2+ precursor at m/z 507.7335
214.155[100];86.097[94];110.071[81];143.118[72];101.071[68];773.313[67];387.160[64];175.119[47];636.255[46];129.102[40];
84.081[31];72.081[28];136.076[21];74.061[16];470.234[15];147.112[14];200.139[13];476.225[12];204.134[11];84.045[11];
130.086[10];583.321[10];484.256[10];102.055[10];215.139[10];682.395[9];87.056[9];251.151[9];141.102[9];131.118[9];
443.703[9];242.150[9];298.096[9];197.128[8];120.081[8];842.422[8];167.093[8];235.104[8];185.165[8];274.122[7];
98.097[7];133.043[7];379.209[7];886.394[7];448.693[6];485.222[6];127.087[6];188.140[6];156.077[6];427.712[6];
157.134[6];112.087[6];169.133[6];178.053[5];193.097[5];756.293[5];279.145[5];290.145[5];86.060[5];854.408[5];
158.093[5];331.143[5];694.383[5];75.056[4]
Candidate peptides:
* [+57.0215]-ALHC[+57.0215]WDR [85%]
Modifications: carbamidomethylation on the N-terminus and carbamidomethylation on C4; Precursor error: +2.3 ppm; Explained intensity: 56%; Protein: Palmitoleoyl-protein carboxylesterase NOTUM (NOTUM, Q6P988); Position in protein: 410-416; Organism: Homo sapiens; Precursor neutral mass: 1013.452 Da
Assigned peaks: 86.097 imm(L/I), 101.071 a1, 110.071 imm(H), 112.087 imm(R-NH3), 133.043 imm(C(cam)), 158.093 y1-NH3, 175.119 y1, 214.155 a2, 242.150 b2, 251.151 LH internal, 290.145 y2, 298.096 HC[+57.0215] internal, 379.209 b3, 387.160 y5++, 443.703 y6++, 476.225 y3, 636.255 y4, 756.293 y5-NH3, 773.313 y5, 886.394 y6

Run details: The sample was taken from Homo sapiens. Conditions of this sample: strain: HepG2; material: cell lysate; genotype: stable expression of FLAG-tagged CAD; treatment: pull-down with bait FLAG-CAD; extract: anti-FLAG M2 affinity purification, on-bead tryptic digest. The peptides come from proteins digested with trypsin. Spectra from Q Exactive, fragmentation method HCD.